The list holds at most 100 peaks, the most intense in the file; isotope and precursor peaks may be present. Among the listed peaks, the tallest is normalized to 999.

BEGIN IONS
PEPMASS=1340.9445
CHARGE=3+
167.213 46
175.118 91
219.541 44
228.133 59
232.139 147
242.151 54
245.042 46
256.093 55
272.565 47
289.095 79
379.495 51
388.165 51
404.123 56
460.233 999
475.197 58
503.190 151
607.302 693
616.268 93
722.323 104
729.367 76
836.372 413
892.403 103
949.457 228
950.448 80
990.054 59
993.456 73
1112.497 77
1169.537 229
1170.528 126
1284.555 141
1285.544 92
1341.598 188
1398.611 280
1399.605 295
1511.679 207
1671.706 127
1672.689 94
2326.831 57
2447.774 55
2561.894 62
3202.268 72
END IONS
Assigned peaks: y1 (175.118), y2 (232.139), y4 (460.233), y5 (607.302), y6 (722.323), y7 (836.372), y8 (949.457), y9 (1112.497), y10 (1169.537), y11 (1284.555), y13 (1398.611), y14 (1511.679), y15 (1671.706), b4 (404.123), b5 (503.190), b6 (616.268), b7 (729.367), b8 (892.403), b9 (993.456), a5 (475.197), QV internal (228.133), IQ internal (242.151), QC(cam) internal (289.095), C(cam)AGV internal (388.165), y13 isotope (1399.605)
Sequence: DC(cam)AGVILYTAEC(cam)ATQVALDGIQC(cam)LGGN(deam)GYINDFPMGR
ID confidence: good
Alternative assignments: none
Modifications: carbamidomethylation on C2, carbamidomethylation on C12, carbamidomethylation on C23 and deamidation on N27
Error: -1.1 ppm
Source protein: Isovaleryl-CoA dehydrogenase, mitochondrial (Ivd, A0A9J7G720)
Species: Cricetulus griseus
Observed mass: 4019.812 Da
Stretches of unproven order: D1-G4, A10-Q22, P34-M35

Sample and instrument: Source species: Cricetulus griseus. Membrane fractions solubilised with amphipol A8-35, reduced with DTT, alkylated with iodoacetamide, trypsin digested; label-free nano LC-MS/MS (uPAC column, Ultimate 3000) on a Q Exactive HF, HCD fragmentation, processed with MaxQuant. Sample conditions: strain: CHO cells; material: cells; extract: membrane fraction. The proteins had been digested by trypsin. The measurements were made on Q Exactive HF. Peaks come from MaxQuant's processed lists, in which most multiply charged fragments are given as 1+.